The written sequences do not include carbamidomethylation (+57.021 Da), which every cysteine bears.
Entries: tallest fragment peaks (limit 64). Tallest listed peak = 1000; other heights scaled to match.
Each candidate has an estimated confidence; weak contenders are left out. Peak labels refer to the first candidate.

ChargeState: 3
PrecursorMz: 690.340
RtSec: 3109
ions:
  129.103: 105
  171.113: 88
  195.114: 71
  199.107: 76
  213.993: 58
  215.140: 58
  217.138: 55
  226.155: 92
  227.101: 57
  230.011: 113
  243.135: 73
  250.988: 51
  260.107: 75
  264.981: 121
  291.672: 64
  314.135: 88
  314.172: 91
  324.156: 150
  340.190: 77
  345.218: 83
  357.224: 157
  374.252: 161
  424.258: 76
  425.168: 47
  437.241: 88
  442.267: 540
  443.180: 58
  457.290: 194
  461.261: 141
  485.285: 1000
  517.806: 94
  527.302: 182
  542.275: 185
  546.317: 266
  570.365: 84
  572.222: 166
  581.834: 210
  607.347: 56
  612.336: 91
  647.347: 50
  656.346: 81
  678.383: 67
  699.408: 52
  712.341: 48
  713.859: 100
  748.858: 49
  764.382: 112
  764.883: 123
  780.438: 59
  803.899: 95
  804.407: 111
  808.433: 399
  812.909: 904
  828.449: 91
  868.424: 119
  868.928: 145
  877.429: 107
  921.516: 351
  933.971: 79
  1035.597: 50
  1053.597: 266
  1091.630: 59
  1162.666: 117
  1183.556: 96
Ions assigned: 345.218 (y(3)), 442.267 (y(4)), 570.365 (y(5)), 699.408 (y(6)), 828.449 (y(7)), 1053.597 (y(9)), 527.302 (y(9)++), 656.346 (y(11)++), 713.859 (y(12)++), 764.382 (y(13)++), 812.909 (y(14)++), 877.429 (y(15)++), 933.971 (y(16)++), 129.103 (y(1)-H2O), 424.258 (y(4)-H2O), 803.899 (y(14)-H2O++), 868.424 (y(15)-H2O++), 314.135 (internal PTD), 340.190 (internal LEP), 443.180 (internal EPTD), 572.222 (internal PTDEE), 612.336 (internal PKEEK), 764.883 (y(13)++ isotope), 804.407 (y(14)-H2O++ isotope), 868.928 (y(15)-H2O++ isotope)
Putative peptide: AMLEPTDEEPKEEKPPTK
Est. probability: 90%
Chemical formula: C89H145N21O33S | Calculated monoisotopic mass: 2068.0034 Da | From protein: X antigen family member 2 (XAGE2, Q96GT9) | Residues: 25-42 | Neutral mass: 2067.998 Da | Order not shown by the fragments: A1-M2, P10-K11, P16-K18

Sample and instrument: The specimen is from Homo sapiens. Fragmentation method: HCD.